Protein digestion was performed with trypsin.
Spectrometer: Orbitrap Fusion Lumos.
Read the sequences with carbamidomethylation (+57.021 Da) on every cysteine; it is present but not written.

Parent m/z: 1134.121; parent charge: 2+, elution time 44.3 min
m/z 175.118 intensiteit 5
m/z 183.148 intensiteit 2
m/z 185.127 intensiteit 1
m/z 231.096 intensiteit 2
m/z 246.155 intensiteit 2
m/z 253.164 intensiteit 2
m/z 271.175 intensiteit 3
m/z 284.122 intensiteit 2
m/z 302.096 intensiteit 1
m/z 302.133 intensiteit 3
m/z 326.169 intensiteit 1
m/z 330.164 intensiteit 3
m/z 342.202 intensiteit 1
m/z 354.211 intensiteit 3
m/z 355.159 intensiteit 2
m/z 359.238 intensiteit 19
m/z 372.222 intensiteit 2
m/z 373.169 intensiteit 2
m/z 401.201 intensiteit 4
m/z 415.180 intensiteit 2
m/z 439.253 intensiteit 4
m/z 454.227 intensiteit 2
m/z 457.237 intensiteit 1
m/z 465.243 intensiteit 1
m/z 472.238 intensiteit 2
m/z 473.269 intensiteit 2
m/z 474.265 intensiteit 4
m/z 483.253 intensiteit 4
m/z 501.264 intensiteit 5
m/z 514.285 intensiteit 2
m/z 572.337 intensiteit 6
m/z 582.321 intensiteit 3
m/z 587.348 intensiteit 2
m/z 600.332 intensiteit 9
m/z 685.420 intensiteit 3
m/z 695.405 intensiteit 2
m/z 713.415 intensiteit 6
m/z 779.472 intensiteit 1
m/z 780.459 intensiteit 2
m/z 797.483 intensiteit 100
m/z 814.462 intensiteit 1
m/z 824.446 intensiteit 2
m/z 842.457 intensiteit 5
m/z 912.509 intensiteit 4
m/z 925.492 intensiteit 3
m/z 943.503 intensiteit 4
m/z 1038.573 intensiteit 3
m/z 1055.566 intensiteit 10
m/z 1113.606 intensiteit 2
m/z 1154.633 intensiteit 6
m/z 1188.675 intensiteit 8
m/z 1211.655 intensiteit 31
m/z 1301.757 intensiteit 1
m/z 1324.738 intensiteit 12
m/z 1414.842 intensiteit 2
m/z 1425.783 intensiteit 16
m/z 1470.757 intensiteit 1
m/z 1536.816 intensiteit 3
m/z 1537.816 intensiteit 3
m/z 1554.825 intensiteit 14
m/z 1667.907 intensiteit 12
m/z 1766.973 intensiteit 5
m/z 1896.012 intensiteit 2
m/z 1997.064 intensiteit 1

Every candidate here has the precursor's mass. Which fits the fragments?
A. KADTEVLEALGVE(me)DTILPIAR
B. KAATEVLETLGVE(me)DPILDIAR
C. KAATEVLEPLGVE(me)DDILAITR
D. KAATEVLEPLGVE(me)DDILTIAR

B: KAATEVLETLGVE(me)DPILDIAR. Matches (b and y ions) = 3 for A, 26 for B, 13 for C and 15 for D.

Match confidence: very likely, 90%
Ions assigned: 175.118 (y1) | 185.127 (internal IA) | 231.096 (internal TE) | 246.155 (y2) | 253.164 (b3-H2O) | 271.175 (b3) | 284.122 (internal ATE-H2O) | 302.133 (internal ATE) | 326.169 (internal DPI) | 330.164 (internal TEV) | 342.202 (internal EVL) | 354.211 (b4-H2O) | 359.238 (y3) | 372.222 (b4) | 373.169 (internal AATE) | 401.201 (internal ATEV) | 415.180 (internal GVE(me)D) | 439.253 (internal DPIL) | 457.237 (y4-NH3) | 473.269 (a5) | 474.265 (y4) | 483.253 (b5-H2O) | 501.264 (b5) | 572.337 (a6) | 582.321 (b6-H2O) | 587.348 (y5) | 600.332 (b6) | 685.420 (a7) | 695.405 (b7-H2O) | 713.415 (b7) | 779.472 (y7-H2O) | 780.459 (y7-NH3) | 797.483 (y7) | 814.462 (a8) | 824.446 (b8-H2O) | 842.457 (b8) | 912.509 (y8) | 925.492 (b9-H2O) | 943.503 (b9) | 1038.573 (b10-H2O) | 1055.566 (y9) | 1113.606 (b11) | 1154.633 (y10) | 1211.655 (y11) | 1324.738 (y12) | 1425.783 (y13) | 1470.757 (b14) | 1536.816 (y14-H2O) | 1537.816 (y14-H2O 13C) | 1554.825 (y14) | 1667.907 (y15) | 1766.973 (y16) | 1896.012 (y17) | 1997.064 (y18)